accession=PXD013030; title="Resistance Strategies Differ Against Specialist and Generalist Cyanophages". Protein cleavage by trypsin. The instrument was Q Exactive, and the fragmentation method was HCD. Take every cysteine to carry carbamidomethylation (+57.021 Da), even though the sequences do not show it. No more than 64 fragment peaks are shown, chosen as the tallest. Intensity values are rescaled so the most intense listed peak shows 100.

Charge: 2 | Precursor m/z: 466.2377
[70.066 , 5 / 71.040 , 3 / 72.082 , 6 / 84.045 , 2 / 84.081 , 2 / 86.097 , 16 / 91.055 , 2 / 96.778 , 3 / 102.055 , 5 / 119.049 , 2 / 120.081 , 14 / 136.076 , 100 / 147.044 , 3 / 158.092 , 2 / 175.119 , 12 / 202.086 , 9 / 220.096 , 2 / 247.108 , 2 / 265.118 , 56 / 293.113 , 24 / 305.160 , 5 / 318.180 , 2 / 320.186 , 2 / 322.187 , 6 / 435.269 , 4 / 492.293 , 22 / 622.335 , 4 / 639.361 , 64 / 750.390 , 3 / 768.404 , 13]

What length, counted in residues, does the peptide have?
7 residues.

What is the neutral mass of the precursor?
Result 930.461 Da; calc: (m/z − 1.00728) × 2.

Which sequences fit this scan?
YEFGIFR (99%)

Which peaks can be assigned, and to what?
175.119 y1, 322.187 y2, 435.269 y3, 492.293 y4, 639.361 y5, 320.186 y5^2, 768.404 y6, 293.113 b2, 158.092 y1-NH3, 305.160 y2-NH3, 622.335 y5-NH3, 750.390 y6-H2O, 265.118 a2, 318.180 int. FGI, 84.045 E-H2O immonium, 86.097 L/I immonium, 102.055 E immonium, 120.081 F immonium, 136.076 Y immonium

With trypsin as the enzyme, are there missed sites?
None present.

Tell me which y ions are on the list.
y1, y2, y3, y4, y5 and y6.

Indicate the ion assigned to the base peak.
Ion Y immonium is the peak at m/z 136.076: the immonium ion of tyrosine.